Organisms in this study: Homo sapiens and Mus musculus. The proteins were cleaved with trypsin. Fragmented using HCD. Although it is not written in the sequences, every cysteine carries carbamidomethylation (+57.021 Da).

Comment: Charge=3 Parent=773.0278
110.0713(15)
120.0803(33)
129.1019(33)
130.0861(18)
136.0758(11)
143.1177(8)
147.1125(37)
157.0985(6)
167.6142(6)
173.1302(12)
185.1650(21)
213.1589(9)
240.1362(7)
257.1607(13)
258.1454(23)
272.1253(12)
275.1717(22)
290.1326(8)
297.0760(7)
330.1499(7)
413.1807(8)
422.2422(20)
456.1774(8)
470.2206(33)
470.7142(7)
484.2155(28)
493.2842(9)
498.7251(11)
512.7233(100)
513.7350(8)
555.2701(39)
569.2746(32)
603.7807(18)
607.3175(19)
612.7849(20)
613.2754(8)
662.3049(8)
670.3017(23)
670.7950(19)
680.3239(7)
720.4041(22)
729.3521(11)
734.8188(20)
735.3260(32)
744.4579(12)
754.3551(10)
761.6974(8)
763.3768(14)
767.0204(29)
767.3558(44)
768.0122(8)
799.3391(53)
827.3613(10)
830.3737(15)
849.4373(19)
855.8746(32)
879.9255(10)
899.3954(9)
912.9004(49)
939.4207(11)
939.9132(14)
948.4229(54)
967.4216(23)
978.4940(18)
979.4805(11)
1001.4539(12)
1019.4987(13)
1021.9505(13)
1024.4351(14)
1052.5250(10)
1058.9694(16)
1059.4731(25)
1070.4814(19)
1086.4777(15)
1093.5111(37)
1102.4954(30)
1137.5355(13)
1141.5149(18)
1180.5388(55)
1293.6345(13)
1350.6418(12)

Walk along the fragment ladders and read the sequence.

Precursor: m/z 773.0278; charge: 3+; neutral mass: 2316.062 Da.

For the y series, read from the C-terminus and start from water plus a proton (19.018):
y1 147.1125: +128.0947 = K
y2 275.1717: +128.0592 = Q
y3 422.2422: +147.0705 = F
y4 493.2842: +71.0420 = A
y5 607.3175: +114.0333 = N
y6 720.4041: +113.0866 = L/I
y7 849.4373: +129.0332 = E
y8 978.4940: +129.0567 = E
y9 1093.5111: +115.0171 = D
y10 1180.5388: +87.0277 = S
y11 1293.6345: +113.0957 = L/I
y12 1350.6418: +57.0073 = G
From the final y ion to the whole peptide (MH+): 966.43 = unidentified residues

From the N-terminus, the b series, with one proton (1.007) as its origin:
b(n) 830.3737: +829.3664 = unidentified residues
b(n) 967.4216: +137.0479 = H
b(n) 1024.4351: +57.0135 = G
b(n) 1137.5355: +113.1004 = L/I

These singly charged ions give only part of the sequence: {829.3664}HGLSDEELNAFQK. Mass does not tell L from I, so L stands for either.

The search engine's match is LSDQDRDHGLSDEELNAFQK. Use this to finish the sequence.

829.3664 = LSDQDRD (calculated 829.357)
Whole peptide: calculated 2316.062 Da, measured 2316.062.

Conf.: 99%
Matched peaks: 147.11 (y1); 275.17 (y2); 422.24 (y3); 493.28 (y4); 607.32 (y5); 720.40 (y6); 849.44 (y7); 978.49 (y8); 1093.51 (y9); 1180.54 (y10); 1293.63 (y11); 1350.64 (y12); 879.93 (y15 2+); 1001.45 (y17 2+); 1058.97 (y18 2+); 1102.50 (y19 2+); 830.37 (b7); 967.42 (b8); 484.22 (b8 2+); 1024.44 (b9); 512.72 (b9 2+); 1137.54 (b10); 569.27 (b10 2+); 612.78 (b11 2+); 670.30 (b12 2+); 734.82 (b13 2+); 799.34 (b14 2+); 855.87 (b15 2+); 912.90 (b16 2+); 948.42 (b17 2+); 1021.95 (b18 2+); 129.10 (y1-H2O); 130.09 (y1-NH3); 257.16 (y2-H2O); 258.15 (y2-NH3); 603.78 (b11-H2O 2+); 939.42 (b17-H2O 2+); 939.91 (b17-NH3 2+); 173.13 (a2); 767.02 (prec-H2O 3+); 767.36 (prec-NH3 3+); 110.07 (imm H); 120.08 (imm F); 735.33 (b13 2+ isotope); 1059.47 (y18 2+ isotope)